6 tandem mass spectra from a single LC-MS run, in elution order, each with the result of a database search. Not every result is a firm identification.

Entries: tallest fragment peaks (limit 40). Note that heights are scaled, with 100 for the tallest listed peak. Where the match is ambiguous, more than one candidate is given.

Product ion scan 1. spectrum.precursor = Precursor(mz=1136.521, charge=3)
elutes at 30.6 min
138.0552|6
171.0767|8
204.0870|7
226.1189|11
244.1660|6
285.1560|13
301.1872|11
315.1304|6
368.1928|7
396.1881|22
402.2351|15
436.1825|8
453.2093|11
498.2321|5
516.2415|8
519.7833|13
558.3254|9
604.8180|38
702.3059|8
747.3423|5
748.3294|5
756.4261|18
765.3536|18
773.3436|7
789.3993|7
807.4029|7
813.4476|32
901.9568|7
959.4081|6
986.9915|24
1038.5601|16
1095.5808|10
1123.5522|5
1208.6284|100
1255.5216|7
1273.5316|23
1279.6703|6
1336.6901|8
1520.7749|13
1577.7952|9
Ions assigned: none made
Top hit: none found

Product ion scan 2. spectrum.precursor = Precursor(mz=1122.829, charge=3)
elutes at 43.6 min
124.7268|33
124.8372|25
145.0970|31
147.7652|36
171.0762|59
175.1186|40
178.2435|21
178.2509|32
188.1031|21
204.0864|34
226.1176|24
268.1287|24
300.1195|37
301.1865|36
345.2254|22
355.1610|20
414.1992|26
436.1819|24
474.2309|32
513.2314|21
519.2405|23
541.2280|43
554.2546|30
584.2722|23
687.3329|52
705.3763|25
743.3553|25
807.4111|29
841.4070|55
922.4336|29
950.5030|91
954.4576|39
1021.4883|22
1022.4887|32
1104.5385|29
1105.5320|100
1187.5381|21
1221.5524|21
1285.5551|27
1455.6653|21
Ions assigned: none made
Top hit: none found

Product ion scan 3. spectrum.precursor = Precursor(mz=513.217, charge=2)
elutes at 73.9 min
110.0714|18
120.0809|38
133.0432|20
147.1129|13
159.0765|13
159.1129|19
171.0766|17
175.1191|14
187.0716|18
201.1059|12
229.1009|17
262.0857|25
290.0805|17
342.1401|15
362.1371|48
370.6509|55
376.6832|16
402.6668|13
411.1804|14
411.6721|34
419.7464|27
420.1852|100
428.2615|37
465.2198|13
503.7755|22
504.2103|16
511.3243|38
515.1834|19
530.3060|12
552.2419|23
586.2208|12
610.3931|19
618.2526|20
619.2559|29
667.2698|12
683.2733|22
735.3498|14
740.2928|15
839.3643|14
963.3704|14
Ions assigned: none made
Top hit: no confident match

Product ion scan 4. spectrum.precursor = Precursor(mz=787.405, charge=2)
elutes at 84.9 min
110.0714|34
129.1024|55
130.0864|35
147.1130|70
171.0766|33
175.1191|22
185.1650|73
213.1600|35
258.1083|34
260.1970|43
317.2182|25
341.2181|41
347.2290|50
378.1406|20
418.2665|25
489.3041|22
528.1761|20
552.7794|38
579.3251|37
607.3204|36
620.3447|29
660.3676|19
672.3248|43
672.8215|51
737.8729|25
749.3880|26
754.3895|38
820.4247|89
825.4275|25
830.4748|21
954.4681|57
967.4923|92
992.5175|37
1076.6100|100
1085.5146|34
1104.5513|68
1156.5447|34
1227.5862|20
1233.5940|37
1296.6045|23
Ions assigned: [(147.1130, "y1 +K"), (260.1970, "y2 +L"), (347.2290, "y3 +S"), (418.2665, "y4 +A"), (489.3041, "y5 +A"), (620.3447, "y6 +M"), (749.3880, "y7 +E"), (820.4247, "y8 +A"), (967.4923, "y9 +F"), (1104.5513, "y10 +H"), (552.7794, "y10++"), (1233.5940, "y11 +E"), (737.8729, "y13++ +IQ"), (213.1600, "b2 +VI"), (341.2181, "b3 +Q"), (607.3204, "b5 +EH"), (754.3895, "b6 +F"), (825.4275, "b7 +A"), (954.4681, "b8 +E"), (1085.5146, "b9 +M"), (1156.5447, "b10 +A"), (1227.5862, "b11 +A"), (129.1024, "y1-H2O"), (130.0864, "y1-NH3"), (672.3248, "y12-H2O++"), (672.8215, "y12-NH3++"), (1296.6045, "b12-H2O"), (185.1650, "a2"), (579.3251, "a5"), (258.1083, "internal QE"), (110.0714, "imm(H)")]
Top hit: VIQEHFAEMAASLK
Probability: 99%
Not ruled out: none
Elemental formula: C70H112N18O21S
Stretches of unproven order: none

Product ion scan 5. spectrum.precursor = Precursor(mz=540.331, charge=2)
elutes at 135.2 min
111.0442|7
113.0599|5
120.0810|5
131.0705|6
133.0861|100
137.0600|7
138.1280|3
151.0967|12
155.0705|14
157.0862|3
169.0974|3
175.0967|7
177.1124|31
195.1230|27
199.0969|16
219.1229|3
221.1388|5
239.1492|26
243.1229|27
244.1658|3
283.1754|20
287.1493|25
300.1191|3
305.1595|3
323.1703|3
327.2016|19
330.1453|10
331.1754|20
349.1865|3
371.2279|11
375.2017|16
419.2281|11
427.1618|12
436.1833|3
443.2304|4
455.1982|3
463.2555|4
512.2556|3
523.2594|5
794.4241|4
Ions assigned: none made
Top hit: not identified

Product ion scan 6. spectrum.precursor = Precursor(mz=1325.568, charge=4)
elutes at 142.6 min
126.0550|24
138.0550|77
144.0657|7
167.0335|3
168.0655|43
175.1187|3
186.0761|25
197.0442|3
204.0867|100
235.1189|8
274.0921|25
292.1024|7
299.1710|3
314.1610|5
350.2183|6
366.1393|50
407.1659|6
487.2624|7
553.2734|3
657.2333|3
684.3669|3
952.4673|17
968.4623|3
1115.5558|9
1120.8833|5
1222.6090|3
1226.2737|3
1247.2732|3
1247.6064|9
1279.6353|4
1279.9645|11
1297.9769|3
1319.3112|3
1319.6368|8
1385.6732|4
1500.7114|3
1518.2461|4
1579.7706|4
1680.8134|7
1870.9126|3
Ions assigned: none made
Top hit: not identified

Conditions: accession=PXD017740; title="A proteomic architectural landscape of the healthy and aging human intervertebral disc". The sample was sourced from Homo sapiens. Spatial proteomics of human lumbar intervertebral discs from a young and an aged cadaver, sampling 11 locations (outer and inner annulus fibrosus, nucleus pulposus and transition zone) across three disc levels to build a reference proteome and describe age-related changes. Conditions of this sample: material: intervertebral disc; extract: 4M guanidine hydrochloride extract, tryptic peptides; fraction: high pH reversed-phase fraction 2. The peptides result from digestion with trypsin. MS/MS on Orbitrap Fusion Lumos, fragmentation by HCD.